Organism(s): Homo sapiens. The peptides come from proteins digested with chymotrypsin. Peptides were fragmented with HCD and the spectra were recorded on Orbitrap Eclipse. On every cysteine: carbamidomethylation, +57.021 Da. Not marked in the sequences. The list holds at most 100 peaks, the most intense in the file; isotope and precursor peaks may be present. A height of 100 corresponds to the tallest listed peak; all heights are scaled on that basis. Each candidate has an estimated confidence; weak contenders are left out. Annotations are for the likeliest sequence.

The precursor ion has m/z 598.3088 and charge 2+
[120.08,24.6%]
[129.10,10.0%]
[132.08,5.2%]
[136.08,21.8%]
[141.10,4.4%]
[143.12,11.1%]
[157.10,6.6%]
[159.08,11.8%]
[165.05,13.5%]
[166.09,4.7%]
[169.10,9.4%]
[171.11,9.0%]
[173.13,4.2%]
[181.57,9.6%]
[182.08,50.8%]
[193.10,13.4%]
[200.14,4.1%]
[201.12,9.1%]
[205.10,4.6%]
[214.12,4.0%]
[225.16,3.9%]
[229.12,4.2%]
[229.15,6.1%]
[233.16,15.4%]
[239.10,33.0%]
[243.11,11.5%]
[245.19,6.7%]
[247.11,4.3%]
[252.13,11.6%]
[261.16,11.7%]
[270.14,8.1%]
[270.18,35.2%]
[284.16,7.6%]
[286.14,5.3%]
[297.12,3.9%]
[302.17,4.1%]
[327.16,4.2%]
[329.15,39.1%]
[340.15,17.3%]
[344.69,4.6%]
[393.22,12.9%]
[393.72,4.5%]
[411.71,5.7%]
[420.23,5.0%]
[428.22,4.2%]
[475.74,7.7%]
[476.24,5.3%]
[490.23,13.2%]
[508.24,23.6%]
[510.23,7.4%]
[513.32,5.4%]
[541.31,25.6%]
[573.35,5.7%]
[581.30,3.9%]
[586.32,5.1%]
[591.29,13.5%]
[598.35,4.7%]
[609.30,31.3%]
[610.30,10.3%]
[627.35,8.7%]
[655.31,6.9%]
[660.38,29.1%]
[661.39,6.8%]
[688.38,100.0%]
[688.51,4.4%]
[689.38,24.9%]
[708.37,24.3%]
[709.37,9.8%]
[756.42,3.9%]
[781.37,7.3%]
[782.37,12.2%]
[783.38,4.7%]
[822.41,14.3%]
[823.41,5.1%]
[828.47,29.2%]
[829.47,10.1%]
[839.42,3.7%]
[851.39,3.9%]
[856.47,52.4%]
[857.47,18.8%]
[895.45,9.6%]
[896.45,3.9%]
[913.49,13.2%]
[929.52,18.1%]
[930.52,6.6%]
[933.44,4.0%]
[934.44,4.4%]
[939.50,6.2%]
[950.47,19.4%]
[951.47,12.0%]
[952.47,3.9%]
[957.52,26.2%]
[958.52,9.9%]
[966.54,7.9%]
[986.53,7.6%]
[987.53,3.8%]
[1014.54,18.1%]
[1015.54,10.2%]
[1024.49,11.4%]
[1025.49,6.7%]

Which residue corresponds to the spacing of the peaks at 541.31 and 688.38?
Observed difference: 147.07. Matching residue: phenylalanine (F). Residue mass: 147.07.

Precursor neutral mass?
The expression (m/z − 1.00728) × 2 evaluates to 1194.603 Da.

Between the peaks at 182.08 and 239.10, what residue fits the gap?
Observed 57.02, residue mass 57.02, matched to glycine (G).

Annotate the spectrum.
* 182.08 = y1 +Y
* 239.10 = y2 +G
* 340.15 = y3 +T
* 508.24 = y5 +PA
* 655.31 = y6 +F
* 428.22 = b4
* 541.31 = b5 +L
* 688.38 = b6 +F
* 344.69 = b6^2
* 393.22 = b7^2 +P
* 856.47 = b8 +A
* 957.52 = b9 +T
* 1014.54 = b10 +G
* 490.23 = y5-H2O
* 420.23 = b8-NH3^2
* 939.50 = b9-H2O
* 513.32 = a5
* 660.38 = a6
* 828.47 = a8
* 929.52 = a9
* 141.10 = int PA-CO
* 159.08 = int TG
* 169.10 = int PA
* 233.16 = int LF-CO
* 252.13 = int PAT-H2O
* 261.16 = int LF
* 270.14 = int PAT
* 120.08 = imm(F)
* 136.08 = imm(Y)
* 393.72 = b7^2 M+1
* 661.39 = a6 M+1
* 689.38 = b6 M+1
* 829.47 = a8 M+1
* 857.47 = b8 M+1
* 930.52 = a9 M+1
* 958.52 = b9 M+1
* 1015.54 = b10 M+1

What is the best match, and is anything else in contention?
DGRVLFPATGY
Probability: 99%

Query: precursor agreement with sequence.
The deviation from the calculated m/z of 598.3089 is -0.2 ppm.

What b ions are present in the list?
b4, b5, b6, b7, b8, b9 and b10.

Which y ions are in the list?
y1, y2, y3, y5 and y6.